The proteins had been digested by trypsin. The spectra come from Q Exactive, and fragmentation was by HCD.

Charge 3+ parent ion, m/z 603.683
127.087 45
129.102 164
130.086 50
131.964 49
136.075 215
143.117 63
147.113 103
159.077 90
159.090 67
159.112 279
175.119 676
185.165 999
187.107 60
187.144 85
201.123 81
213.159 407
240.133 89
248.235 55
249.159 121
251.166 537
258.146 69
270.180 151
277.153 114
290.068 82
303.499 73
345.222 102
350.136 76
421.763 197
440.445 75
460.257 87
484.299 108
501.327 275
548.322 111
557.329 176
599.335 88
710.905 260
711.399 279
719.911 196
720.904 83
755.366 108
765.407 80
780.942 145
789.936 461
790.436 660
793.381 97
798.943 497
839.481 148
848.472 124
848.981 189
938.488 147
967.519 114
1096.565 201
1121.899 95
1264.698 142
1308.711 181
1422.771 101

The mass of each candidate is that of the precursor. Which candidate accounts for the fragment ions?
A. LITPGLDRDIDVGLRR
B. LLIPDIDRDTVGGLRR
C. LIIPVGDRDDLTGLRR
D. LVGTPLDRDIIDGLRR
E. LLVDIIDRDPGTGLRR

LVGTPLDRDIIDGLRR, choice D. Matched b and y ions per candidate: 5 for A, 5 for B, 5 for C, 12 for D and 5 for E.

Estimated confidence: 0.99
Matched peaks:
- 175.119: y1+
- 501.327: y4+
- 251.166: y4++
- 421.763: y7++
- 557.329: y9++
- 719.911: y12++
- 798.943: y14++
- 848.472: y15++
- 213.159: b2+
- 270.180: b3+
- 967.519: b9+
- 1308.711: b12+
- 484.299: y4-NH3+
- 548.322: y9-H2O++
- 710.905: y12-H2O++
- 711.399: y12-NH3++
- 789.936: y14-H2O++
- 790.436: y14-NH3++
- 839.481: y15-H2O++
- 185.165: a2+
- 159.077: int GT
- 240.133: int VGT-H2O
- 258.146: int VGT